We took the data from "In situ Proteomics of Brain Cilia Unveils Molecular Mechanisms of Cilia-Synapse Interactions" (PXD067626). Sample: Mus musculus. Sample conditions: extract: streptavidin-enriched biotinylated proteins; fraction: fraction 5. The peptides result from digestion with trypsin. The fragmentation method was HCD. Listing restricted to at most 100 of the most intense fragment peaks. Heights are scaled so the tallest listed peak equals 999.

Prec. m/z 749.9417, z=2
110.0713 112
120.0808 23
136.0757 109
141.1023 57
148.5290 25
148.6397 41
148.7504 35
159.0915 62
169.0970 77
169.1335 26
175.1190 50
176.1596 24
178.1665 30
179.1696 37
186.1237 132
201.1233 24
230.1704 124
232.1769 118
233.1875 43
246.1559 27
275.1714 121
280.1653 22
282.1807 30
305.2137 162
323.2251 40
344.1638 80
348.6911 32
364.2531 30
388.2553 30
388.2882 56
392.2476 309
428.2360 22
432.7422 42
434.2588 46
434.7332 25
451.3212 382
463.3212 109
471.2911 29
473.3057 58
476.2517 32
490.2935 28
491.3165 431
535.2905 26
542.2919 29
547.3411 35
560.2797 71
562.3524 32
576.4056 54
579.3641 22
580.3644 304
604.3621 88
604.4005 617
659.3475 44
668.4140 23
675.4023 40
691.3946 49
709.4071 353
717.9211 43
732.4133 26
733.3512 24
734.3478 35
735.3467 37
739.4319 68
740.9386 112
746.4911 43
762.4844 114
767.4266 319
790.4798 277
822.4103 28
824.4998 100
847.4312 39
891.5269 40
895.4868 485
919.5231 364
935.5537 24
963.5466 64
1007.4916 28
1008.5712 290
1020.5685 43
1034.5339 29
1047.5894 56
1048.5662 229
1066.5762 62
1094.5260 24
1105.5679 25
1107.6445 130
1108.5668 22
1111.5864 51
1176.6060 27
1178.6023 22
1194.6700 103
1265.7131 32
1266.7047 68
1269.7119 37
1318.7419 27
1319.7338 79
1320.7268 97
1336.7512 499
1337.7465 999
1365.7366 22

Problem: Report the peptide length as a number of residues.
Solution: The peptide has 7 residues.

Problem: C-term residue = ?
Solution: K, that is, lysine.

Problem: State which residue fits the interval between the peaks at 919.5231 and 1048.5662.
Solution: The two peaks differ by 129.0431; this matches glutamate (E), residue mass 129.0426.

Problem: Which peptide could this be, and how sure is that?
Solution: (+304.21)-SVLWEEK(+304.21) [firm]

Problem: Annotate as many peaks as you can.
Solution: 159.0915 = W immonium, 305.2137 = cleaved tag, 364.2531 = a1, 392.2476 = b1, 451.3212 = y1, 463.3212 = a2, 473.3057 = b2-H2O, 491.3165 = b2, 562.3524 = y2-H2O, 576.4056 = a3, 580.3644 = y2, 604.4005 = b3, 691.3946 = y3-H2O, 709.4071 = y3, 740.9386 = p-H2O 2+, 762.4844 = a4, 790.4798 = b4, 891.5269 = a5, 895.4868 = y4, 919.5231 = b5, 1008.5712 = y5, 1020.5685 = a6, 1048.5662 = b6, 1107.6445 = y6

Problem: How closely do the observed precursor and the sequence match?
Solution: Compared with the calculated m/z (749.9417), the error amounts to 0.0 ppm.

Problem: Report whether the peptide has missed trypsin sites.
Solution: None were missed.

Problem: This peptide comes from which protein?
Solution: Dehydrogenase/reductase SDR family member 4 (Dhrs4, Q99LB2), residues 222 to 228.